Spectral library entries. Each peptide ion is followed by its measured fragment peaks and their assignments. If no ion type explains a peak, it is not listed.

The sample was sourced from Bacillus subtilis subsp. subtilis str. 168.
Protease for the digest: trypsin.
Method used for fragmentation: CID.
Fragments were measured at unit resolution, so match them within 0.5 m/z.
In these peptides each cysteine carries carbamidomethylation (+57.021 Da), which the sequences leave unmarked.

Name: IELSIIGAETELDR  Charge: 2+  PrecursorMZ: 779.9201
425.3 ... 15% <b4-H2O>
443.3 ... 6% <b4>
532.4 ... 8% <y4>
538.4 ... 24% <b5-H2O>
556.4 ... 19% <b5>
602.5 ... 8% <y11++>
633.4 ... 12% <y5>
651.5 ... 20% <b6-H2O>
658.9 ... 9% <y12++>
726.7 ... 7% <b7>
744.4 ... 12% <y6-H2O>
762.5 ... 32% <y6>
833.5 ... 15% <y7>
872.6 ... 7% <y8-H2O>
890.5 ... 100% <y8>
1003.6 ... 74% <y9>
1116.8 ... 6% <y10>
1203.8 ... 9% <y11>
1316.9 ... 9% <y12>
Assignment confidence: confident, 99%

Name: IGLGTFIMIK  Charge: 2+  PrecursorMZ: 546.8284
171.2 ... 5% <b2>
284.2 ... 8% <b3>
391.4 ... 10% <y3>
424.3 ... 7% <b5-H2O>
442.3 ... 4% <b5>
461.8 ... 18% <y8++>
504.5 ... 7% <y4>
537.9 ... 100% <prec-H2O++>
589.5 ... 4% <b6>
651.5 ... 24% <y5>
684.6 ... 5% <b7-H2O>
702.6 ... 7% <b7>
752.6 ... 22% <y6>
791.6 ... 7% <y7-H2O>
809.5 ... 88% <y7>
815.6 ... 5% <b8-H2O>
833.6 ... 10% <b8>
904.8 ... 7% <y8-H2O>
922.7 ... 37% <y8>
928.7 ... 8% <b9-H2O>
946.6 ... 14% <b9>
961.8 ... 5% <y9-H2O>
979.8 ... 39% <y9>
Assignment confidence: confident, 99%

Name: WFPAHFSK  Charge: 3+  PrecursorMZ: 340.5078
306.2 ... 10% <a2>
334.2 ... 8% <b2>
334.9 ... 100% <prec-H2O+++>
343.7 ... 4% <y6++>
381.3 ... 4% <y3>
417.3 ... 31% <y7++>
Assignment confidence: confident, 99%

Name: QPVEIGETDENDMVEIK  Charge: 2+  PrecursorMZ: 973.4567
371.3 ... 4% <y3-H2O>
389.3 ... 6% <y3>
437.2 ... 19% <b4-NH3>
488.4 ... 5% <y4>
549.4 ... 4% <b5-H2O>
550.3 ... 8% <b5-NH3>
567.2 ... 3% <b5>
619.3 ... 9% <y5>
734.4 ... 5% <y6>
746.9 ... 8% <y13++>
811.6 ... 7% <y14++>
837.5 ... 5% <b8-NH3>
848.5 ... 8% <y7>
964.4 ... 100% <prec-H2O++>
977.5 ... 6% <y8>
1092.6 ... 15% <y9>
1193.6 ... 42% <y10>
1309.6 ... 14% <b12-H2O>
1322.7 ... 8% <y11>
1361.7 ... 7% <y12-H2O>
1379.7 ... 84% <y12>
1380.7 ... 6% <y12 isotope>
1441.6 ... 4% <b13-NH3>
1474.8 ... 3% <y13-H2O>
1492.7 ... 12% <y13>
1539.6 ... 5% <b14-H2O>
1557.8 ... 4% <b14>
1668.8 ... 13% <b15-H2O>
1720.8 ... 6% <y15>
1781.8 ... 4% <b16-H2O>
Assignment confidence: confident, 99%

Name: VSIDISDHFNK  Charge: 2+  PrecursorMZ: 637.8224
261.2 ... 5% <y2>
282.3 ... 7% <b3-H2O>
397.2 ... 9% <b4-H2O>
408.3 ... 10% <y3>
415.2 ... 29% <b4>
488.4 ... 16% <y8++>
500.3 ... 9% <a5>
510.4 ... 8% <b5-H2O>
545.0 ... 100% <y9++>
588.4 ... 65% <y10++>
615.5 ... 10% <b6>
628.7 ... 65% <prec-H2O++>
660.5 ... 13% <y5>
661.4 ... 5% <y5 isotope>
712.4 ... 9% <b7-H2O>
730.4 ... 9% <b7>
747.4 ... 78% <y6>
748.5 ... 16% <y6 isotope>
860.5 ... 34% <y7>
861.6 ... 8% <y7 isotope>
867.5 ... 7% <b8>
957.6 ... 5% <y8-H2O>
958.5 ... 8% <y8-NH3>
975.5 ... 60% <y8>
976.6 ... 15% <y8 isotope>
1088.7 ... 15% <y9>
1128.6 ... 23% <b10>
1129.6 ... 9% <b10 isotope>
Assignment confidence: confident, 99%